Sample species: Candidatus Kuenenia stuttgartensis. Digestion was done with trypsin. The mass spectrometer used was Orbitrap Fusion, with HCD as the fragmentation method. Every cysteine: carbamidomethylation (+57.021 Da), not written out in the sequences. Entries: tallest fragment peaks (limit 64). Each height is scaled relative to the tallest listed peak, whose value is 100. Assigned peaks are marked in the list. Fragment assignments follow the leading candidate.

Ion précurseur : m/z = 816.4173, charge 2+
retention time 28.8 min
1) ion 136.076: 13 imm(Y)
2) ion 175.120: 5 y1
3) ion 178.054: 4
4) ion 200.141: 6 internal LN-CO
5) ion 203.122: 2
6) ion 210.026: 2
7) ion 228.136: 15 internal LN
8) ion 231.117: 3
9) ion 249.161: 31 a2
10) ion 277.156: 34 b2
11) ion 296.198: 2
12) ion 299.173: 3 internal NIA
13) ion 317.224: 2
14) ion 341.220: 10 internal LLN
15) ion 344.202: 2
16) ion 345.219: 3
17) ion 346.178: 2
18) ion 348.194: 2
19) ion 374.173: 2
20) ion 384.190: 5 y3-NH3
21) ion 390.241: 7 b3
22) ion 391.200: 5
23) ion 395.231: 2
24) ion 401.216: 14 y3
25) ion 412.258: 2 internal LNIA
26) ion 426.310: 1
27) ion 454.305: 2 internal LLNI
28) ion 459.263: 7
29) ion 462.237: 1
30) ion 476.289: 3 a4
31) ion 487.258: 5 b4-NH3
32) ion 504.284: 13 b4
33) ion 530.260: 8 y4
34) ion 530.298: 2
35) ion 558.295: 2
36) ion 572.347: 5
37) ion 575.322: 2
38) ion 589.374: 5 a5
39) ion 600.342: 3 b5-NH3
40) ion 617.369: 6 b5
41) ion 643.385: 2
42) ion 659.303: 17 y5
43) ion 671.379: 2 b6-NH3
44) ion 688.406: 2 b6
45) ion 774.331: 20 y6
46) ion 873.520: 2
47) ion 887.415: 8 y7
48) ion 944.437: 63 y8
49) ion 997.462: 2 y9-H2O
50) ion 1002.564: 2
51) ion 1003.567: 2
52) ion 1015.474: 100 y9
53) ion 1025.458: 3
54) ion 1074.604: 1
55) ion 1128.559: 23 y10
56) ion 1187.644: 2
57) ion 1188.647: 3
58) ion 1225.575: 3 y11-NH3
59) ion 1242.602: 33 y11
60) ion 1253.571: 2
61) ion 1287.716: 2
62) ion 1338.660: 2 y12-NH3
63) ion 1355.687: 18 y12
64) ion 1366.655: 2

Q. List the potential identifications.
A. {"YLLNIAGIDEEPER": "almost certain"}